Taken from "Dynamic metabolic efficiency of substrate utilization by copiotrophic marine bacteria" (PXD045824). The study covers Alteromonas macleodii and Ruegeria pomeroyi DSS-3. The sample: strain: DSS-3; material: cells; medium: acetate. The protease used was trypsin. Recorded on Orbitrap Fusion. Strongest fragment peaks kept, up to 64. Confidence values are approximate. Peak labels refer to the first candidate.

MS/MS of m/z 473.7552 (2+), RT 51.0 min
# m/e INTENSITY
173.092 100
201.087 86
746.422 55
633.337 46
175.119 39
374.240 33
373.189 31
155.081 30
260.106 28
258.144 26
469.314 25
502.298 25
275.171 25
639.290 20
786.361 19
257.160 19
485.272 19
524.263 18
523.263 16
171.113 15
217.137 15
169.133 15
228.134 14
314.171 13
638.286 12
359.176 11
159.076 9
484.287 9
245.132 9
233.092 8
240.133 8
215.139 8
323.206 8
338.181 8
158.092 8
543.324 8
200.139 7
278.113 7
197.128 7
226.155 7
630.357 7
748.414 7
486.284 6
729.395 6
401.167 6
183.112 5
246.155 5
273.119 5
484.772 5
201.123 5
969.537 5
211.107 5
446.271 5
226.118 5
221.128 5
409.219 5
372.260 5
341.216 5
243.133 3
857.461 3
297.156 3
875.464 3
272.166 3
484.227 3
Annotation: 173.092 -> a2, 200.139 -> int. QV-CO, 201.087 -> b2, 215.139 -> int. EL-CO, 217.137 -> int. LM-CO, 228.134 -> int. QV, 243.133 -> int. EL, 245.132 -> int. LM, 257.160 -> y2-H2O, 258.144 -> y2-NH3, 260.106 -> int. MQ, 275.171 -> y2, 314.171 -> b3, 359.176 -> int. MQV, 373.189 -> int. LMQ, 374.240 -> y3, 484.287 -> y4-H2O, 485.272 -> y4-NH3, 502.298 -> y4, 633.337 -> y5, 729.395 -> y6-NH3, 746.422 -> y6, 857.461 -> y7-H2O, 875.464 -> y7
Proposed sequence: AELMQVQK (very strong)
Calculated monoisotopic mass: 945.4954 Da
Bonds covered: 6 of 7
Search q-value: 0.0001
Taxon: Ruegeria pomeroyi
Precursor neutral mass: 945.496 Da
Order not shown by the fragments: Q7-K8